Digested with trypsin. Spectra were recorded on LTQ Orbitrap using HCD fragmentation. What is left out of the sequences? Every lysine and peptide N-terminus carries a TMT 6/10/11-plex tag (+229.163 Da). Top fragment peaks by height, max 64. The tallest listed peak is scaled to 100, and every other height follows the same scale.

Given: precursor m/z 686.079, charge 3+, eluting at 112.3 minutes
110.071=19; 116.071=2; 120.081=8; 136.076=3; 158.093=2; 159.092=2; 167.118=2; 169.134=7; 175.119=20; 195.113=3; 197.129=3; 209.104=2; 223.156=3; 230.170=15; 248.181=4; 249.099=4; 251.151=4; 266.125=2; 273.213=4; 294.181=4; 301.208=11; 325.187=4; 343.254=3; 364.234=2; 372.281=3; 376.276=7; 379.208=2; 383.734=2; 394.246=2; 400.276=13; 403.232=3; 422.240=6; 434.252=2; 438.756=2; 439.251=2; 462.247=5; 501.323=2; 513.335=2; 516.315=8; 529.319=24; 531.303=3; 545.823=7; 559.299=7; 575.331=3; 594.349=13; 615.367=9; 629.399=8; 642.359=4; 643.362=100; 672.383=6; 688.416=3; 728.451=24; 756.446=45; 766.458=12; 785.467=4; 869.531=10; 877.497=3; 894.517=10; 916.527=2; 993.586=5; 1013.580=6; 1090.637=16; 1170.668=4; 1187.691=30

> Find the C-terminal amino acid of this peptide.
Arginine, R.

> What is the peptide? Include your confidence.
AVENLIPPVQHILLDR
Confidence in the match: confident

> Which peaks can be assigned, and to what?
110.071 -> imm H; 158.093 -> y1-17; 167.118 -> int(PP-28); 169.134 -> int(PV-28); 175.119 -> y1; 195.113 -> int(PP); 197.129 -> int(PV); 223.156 -> int(HI-28); 230.170 -> tag ion; 251.151 -> int(HI); 266.125 -> int(QH); 273.213 -> a1; 294.181 -> int(PPV); 301.208 -> b1; 325.187 -> int(PVQ); 364.234 -> int(HIL); 372.281 -> a2; 379.208 -> int(QHI); 383.734 -> y6(2+); 400.276 -> b2; 403.232 -> y3; 422.240 -> int(PPVQ); 438.756 -> y7-18(2+); 439.251 -> y7-17(2+); 462.247 -> int(PVQH); 501.323 -> a3; 516.315 -> y4; 529.319 -> b3; 545.823 -> y9(2+); 559.299 -> int(PPVQH); 575.331 -> int(PVQHI); 594.349 -> y10(2+); 615.367 -> a4; 629.399 -> y5; 643.362 -> b4; 672.383 -> int(PPVQHI); 688.416 -> int(PVQHIL); 728.451 -> a5; 756.446 -> b5; 766.458 -> y6; 869.531 -> b6; 877.497 -> y7-17; 894.517 -> y7; 993.586 -> y8; 1090.637 -> y9; 1170.668 -> y10-17; 1187.691 -> y10